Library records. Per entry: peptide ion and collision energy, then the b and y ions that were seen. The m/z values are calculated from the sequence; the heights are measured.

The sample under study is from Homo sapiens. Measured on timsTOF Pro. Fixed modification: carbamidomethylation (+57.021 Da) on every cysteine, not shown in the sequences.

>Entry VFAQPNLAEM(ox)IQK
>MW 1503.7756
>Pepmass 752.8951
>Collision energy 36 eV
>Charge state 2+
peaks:
pic 247.144 / 45 "b2" | pic 275.171 / 100 "y2" | pic 318.181 / 56 "b3" |
pic 388.255 / 14 "y3" | pic 446.240 / 14 "b4" | pic 535.291 / 67 "y4" |
pic 543.293 / 71 "b5" | pic 657.336 / 13 "b6" | pic 664.333 / 46 "y5" |
pic 735.371 / 62 "y6" | pic 770.420 / 37 "b7" | pic 848.455 / 28 "y7" |
pic 962.498 / 51 "y8" | pic 970.499 / 54 "b9" | pic 1059.550 / 67 "y9" |
pic 1187.609 / 25 "y10" | pic 1258.646 / 27 "y11"
$$$$

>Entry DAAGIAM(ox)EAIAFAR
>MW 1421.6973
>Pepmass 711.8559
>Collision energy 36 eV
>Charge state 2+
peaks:
pic 258.108 / 100 "b3" | pic 315.130 / 49 "b4" | pic 393.224 / 30 "y3" |
pic 428.214 / 57 "b5" | pic 464.262 / 24 "y4" | pic 499.251 / 11 "b6" |
pic 577.346 / 15 "y5" | pic 646.286 / 23 "b7" | pic 648.383 / 72 "y6" |
pic 775.329 / 29 "b8" | pic 777.425 / 48 "y7" | pic 846.366 / 18 "b9" |
pic 924.461 / 34 "y8" | pic 959.450 / 18 "b10" | pic 995.498 / 72 "y9" |
pic 1108.582 / 14 "y10" | pic 1165.603 / 12 "y11" | pic 1236.641 / 11 "y12"
$$$$

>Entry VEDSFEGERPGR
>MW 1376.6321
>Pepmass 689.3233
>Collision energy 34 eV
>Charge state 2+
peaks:
pic 232.140 / 48 "y2" | pic 329.193 / 74 "y3" | pic 485.294 / 100 "y4" |
pic 578.246 / 89 "b5" | pic 614.337 / 66 "y5" | pic 671.358 / 55 "y6" |
pic 707.288 / 49 "b6" | pic 764.310 / 11 "b7" | pic 800.401 / 27 "y7" |
pic 1034.501 / 60 "y9" | pic 1049.453 / 11 "b9"
$$$$

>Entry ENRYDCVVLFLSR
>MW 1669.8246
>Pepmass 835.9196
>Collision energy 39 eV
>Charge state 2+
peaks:
pic 262.151 / 65 "y2" | pic 400.194 / 42 "b3" | pic 522.303 / 68 "y4" |
pic 635.388 / 70 "y5" | pic 678.284 / 100 "b5" | pic 734.456 / 54 "y6" |
pic 838.315 / 35 "b6" | pic 937.383 / 44 "b7" | pic 993.555 / 77 "y8" |
pic 1036.452 / 70 "b8" | pic 1108.582 / 14 "y9" | pic 1149.536 / 34 "b9" |
pic 1296.604 / 77 "b10"
$$$$

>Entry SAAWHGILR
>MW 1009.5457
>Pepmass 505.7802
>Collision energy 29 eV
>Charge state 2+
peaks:
pic 288.203 / 100 "y2" | pic 401.287 / 8 "y3" | pic 458.309 / 89 "y4" |
pic 553.252 / 34 "b5" | pic 595.367 / 92 "y5" | pic 610.273 / 37 "b6" |
pic 723.357 / 40 "b7" | pic 781.447 / 47 "y6" | pic 852.484 / 26 "y7"
$$$$

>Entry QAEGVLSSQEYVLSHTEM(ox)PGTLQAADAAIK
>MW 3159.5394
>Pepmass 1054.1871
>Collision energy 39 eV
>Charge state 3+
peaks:
pic 260.197 / 99 "y2" | pic 329.146 / 59 "b3" | pic 386.167 / 75 "b4" |
pic 485.235 / 71 "b5" | pic 578.322 / 58 "y12++" | pic 588.335 / 44 "y6" |
pic 598.320 / 62 "b6" | pic 659.372 / 31 "y7" | pic 685.352 / 57 "b7" |
pic 772.384 / 38 "b8" | pic 787.431 / 11 "y8" | pic 878.930 / 35 "y17++" |
pic 900.515 / 10 "y9" | pic 929.945 / 10 "b17++" | pic 935.472 / 46 "y18++" |
pic 1001.563 / 38 "y10" | pic 1003.462 / 54 "b18++" | pic 1029.485 / 40 "b10" |
pic 1058.584 / 27 "y11" | pic 1066.538 / 51 "y20++" | pic 1131.023 / 100 "b21++" |
pic 1131.060 / 10 "y21++" | pic 1155.637 / 10 "y12" | pic 1238.605 / 55 "y23++" |
pic 1282.121 / 31 "y24++" | pic 1291.616 / 40 "b12" | pic 1302.672 / 57 "y13" |
pic 1338.663 / 68 "y25++" | pic 1431.715 / 10 "y14" | pic 1481.229 / 94 "y28++"
$$$$

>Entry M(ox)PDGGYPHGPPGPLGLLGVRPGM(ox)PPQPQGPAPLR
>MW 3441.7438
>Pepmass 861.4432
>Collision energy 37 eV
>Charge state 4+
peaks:
pic 385.256 / 49 "y3" | pic 418.243 / 100 "y8++" | pic 530.799 / 49 "y10++" |
pic 553.346 / 34 "y5" | pic 579.325 / 91 "y11++" | pic 610.367 / 52 "y6" |
pic 637.229 / 44 "b6" | pic 638.774 / 56 "b13++" | pic 780.369 / 51 "b16++" |
pic 835.478 / 40 "y8" | pic 865.422 / 25 "b18++" | pic 885.975 / 55 "y17++" |
pic 1041.533 / 53 "b21++" | pic 1157.643 / 23 "y11" | pic 1209.676 / 41 "y24++"
$$$$

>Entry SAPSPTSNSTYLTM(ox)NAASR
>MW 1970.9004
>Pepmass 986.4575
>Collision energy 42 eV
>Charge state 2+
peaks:
pic 333.188 / 75 "y3" | pic 343.161 / 14 "b4" | pic 518.268 / 16 "y5" |
pic 541.262 / 66 "b6" | pic 628.294 / 75 "b7" | pic 665.304 / 86 "y6" |
pic 742.337 / 30 "b8" | pic 766.351 / 88 "y7" | pic 829.369 / 95 "b9" |
pic 879.435 / 49 "y8" | pic 930.416 / 100 "b10" | pic 1042.499 / 17 "y9" |
pic 1093.480 / 61 "b11" | pic 1206.564 / 55 "b12" | pic 1230.578 / 39 "y11" |
pic 1307.611 / 41 "b13"
$$$$

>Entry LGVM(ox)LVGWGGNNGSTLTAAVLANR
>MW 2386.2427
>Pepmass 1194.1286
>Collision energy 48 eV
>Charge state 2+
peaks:
pic 289.162 / 38 "y2" | pic 360.199 / 100 "y3" | pic 417.217 / 39 "b4" |
pic 473.283 / 79 "y4" | pic 530.301 / 79 "b5" | pic 572.352 / 60 "y5" |
pic 629.369 / 50 "b6" | pic 643.389 / 60 "y6" | pic 686.391 / 21 "b7" |
pic 714.426 / 33 "y7" | pic 815.473 / 50 "y8" | pic 872.470 / 27 "b8" |
pic 928.557 / 52 "y9" | pic 929.491 / 20 "b9" | pic 1029.605 / 50 "y10" |
pic 1100.556 / 26 "b11" | pic 1116.637 / 29 "y11" | pic 1287.702 / 37 "y13" |
pic 1401.745 / 19 "y14" | pic 1459.700 / 37 "b15" | pic 1515.787 / 17 "y16"
$$$$

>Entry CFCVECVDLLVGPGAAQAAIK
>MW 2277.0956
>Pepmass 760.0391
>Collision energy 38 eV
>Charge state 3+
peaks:
pic 308.106 / 61 "b2" | pic 413.743 / 100 "y9++" | pic 468.137 / 21 "b3" |
pic 530.330 / 20 "y5" | pic 567.205 / 32 "b4" | pic 601.367 / 39 "y6" |
pic 672.404 / 24 "y7" | pic 696.248 / 64 "b5" | pic 729.425 / 18 "y8" |
pic 826.478 / 63 "y9" | pic 856.279 / 44 "b6" | pic 883.500 / 96 "y10" |
pic 955.347 / 17 "b7" | pic 982.568 / 9 "y11" | pic 1070.374 / 16 "b8" |
pic 1183.458 / 19 "b9" | pic 1296.542 / 21 "b10"
$$$$

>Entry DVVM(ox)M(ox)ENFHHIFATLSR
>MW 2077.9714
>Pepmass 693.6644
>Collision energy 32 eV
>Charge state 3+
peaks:
pic 215.103 / 45 "b2" | pic 314.171 / 37 "b3" | pic 461.206 / 38 "b4" |
pic 472.769 / 49 "y8++" | pic 476.283 / 17 "y4" | pic 541.299 / 48 "y9++" |
pic 547.320 / 35 "y5" | pic 608.242 / 53 "b5" | pic 671.854 / 40 "y11++" |
pic 694.388 / 100 "y6" | pic 736.376 / 52 "y12++" | pic 737.284 / 16 "b6" |
pic 802.355 / 41 "b13++" | pic 807.472 / 19 "y7" | pic 809.893 / 32 "y13++" |
pic 883.411 / 76 "y14++" | pic 932.945 / 31 "y15++" | pic 944.531 / 35 "y8"
$$$$

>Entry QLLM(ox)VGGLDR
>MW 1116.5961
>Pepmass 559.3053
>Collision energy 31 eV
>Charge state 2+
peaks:
pic 355.234 / 50 "b3" | pic 460.251 / 17 "y4" | pic 517.273 / 89 "y5" |
pic 601.338 / 31 "b5" | pic 616.341 / 100 "y6" | pic 763.377 / 52 "y7" |
pic 828.465 / 27 "b8" | pic 876.461 / 36 "y8" | pic 989.545 / 33 "y9"
$$$$